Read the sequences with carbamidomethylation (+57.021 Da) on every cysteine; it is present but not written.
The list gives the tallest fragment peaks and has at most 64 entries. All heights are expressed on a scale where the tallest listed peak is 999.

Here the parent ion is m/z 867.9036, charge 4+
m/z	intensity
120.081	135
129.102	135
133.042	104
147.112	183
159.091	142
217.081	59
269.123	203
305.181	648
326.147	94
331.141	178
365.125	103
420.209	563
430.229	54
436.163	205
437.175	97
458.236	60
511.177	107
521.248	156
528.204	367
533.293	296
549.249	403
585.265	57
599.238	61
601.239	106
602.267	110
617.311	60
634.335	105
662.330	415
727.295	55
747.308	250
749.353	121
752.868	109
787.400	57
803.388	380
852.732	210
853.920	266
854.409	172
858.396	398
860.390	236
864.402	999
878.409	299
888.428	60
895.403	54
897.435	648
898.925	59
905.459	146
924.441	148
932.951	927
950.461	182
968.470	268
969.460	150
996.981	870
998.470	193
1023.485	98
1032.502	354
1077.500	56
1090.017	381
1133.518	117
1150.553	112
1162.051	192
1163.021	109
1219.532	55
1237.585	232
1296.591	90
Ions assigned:
| m/z | ion |
|---|---|
| 120.081 | immonium F |
| 129.102 | y1-H2O |
| 133.042 | immonium C(cam) |
| 147.112 | y1 |
| 159.091 | immonium W |
| 217.081 | int(SE) |
| 269.123 | int(PGN) |
| 305.181 | y3 |
| 326.147 | int(PGNG) |
| 331.141 | b3 |
| 365.125 | int(GCF) |
| 420.209 | y4 |
| 436.163 | int(GCFA) |
| 521.248 | a5 |
| 528.204 | int(PGNGSD) |
| 533.293 | y5 |
| 549.249 | b5 |
| 634.335 | a6 |
| 662.330 | b6 |
| 749.353 | b7 |
| 752.868 | y14++ |
| 803.388 | y15++ |
| 853.920 | y16++ |
| 860.390 | b8-H2O |
| 864.402 | y27+++ |
| 878.409 | b8 |
| 888.428 | y17-H2O++ |
| 897.435 | y17++ |
| 905.459 | y8 |
| 924.441 | y18-NH3++ |
| 932.951 | y18++ |
| 968.470 | y19++ |
| 996.981 | y20++ |
| 1023.485 | y21-H2O++ |
| 1077.500 | y10 |
| 1090.017 | y22++ |
| 1133.518 | y23++ |
| 1162.051 | y24++ |
Suggested sequence: IGCFALSEPGNGSDAGAASTTARAEGDSWVLN(+0.98)GTK
P(correct): 99%
Alternative assignments: none
Explained intensity: 76%
Organism: Homo sapiens

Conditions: Organism: Homo sapiens. Recorded for this sample: material: colorectal tissue, microdissected cells (FFPE); clinical group: normal mucosa. The protease used was trypsin. Fragmented using HCD.